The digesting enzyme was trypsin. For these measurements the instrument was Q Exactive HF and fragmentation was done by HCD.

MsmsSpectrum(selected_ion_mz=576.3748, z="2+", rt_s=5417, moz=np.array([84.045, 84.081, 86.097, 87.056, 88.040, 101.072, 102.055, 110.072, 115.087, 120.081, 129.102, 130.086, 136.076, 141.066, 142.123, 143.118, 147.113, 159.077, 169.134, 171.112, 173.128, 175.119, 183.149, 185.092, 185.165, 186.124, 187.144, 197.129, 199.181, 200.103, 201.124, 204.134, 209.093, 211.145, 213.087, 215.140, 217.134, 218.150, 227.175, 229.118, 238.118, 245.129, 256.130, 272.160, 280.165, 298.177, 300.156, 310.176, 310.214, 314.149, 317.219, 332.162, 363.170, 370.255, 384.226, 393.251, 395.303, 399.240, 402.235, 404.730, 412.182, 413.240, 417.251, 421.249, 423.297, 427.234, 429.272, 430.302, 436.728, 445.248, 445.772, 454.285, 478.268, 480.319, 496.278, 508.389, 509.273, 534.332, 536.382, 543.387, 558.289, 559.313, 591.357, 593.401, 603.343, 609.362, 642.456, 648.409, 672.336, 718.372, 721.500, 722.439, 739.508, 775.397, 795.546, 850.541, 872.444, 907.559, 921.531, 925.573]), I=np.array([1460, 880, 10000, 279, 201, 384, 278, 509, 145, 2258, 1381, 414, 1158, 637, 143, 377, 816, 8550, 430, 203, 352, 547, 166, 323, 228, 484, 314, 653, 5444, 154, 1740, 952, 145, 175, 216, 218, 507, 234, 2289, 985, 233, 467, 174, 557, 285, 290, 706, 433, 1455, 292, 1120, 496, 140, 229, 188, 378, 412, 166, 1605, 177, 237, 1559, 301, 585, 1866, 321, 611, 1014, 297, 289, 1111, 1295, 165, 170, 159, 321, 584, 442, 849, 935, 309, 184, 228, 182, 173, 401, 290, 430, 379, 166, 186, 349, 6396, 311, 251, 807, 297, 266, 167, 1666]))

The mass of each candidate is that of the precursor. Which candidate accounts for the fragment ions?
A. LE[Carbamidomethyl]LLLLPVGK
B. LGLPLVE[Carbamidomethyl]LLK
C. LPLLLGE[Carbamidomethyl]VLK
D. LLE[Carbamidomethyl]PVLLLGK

D, i.e. LLE[Carbamidomethyl]PVLLLGK. Matched b and y ion counts: 6 for A, 3 for B, 2 for C and 13 for D.

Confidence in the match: 90%
Assignments: 84.081 imm(K-NH3), 86.097 imm(L/I), 129.102 y1-H2O, 130.086 y1-NH3, 143.118 internal-LG-CO, 147.113 y1, 169.134 internal-PV-CO, 171.112 internal-LG, 186.124 y2-H2O, 197.129 internal-PV, 199.181 a2, 204.134 y2, 227.175 b2, 272.160 internal-LE[Carbamidomethyl]-CO, 300.156 internal-LE[Carbamidomethyl], 310.214 internal-PVL, 317.219 y3, 370.255 y7++, 413.240 b3, 423.297 internal-PVLL, 430.302 y4, 454.285 y8-H2O++, 496.278 internal-LE[Carbamidomethyl]PV, 536.382 internal-PVLLL, 543.387 y5, 593.401 internal-PVLLLG, 609.362 b5, 642.456 y6, 722.439 b6, 739.508 y7, 907.559 y8-H2O, 925.573 y8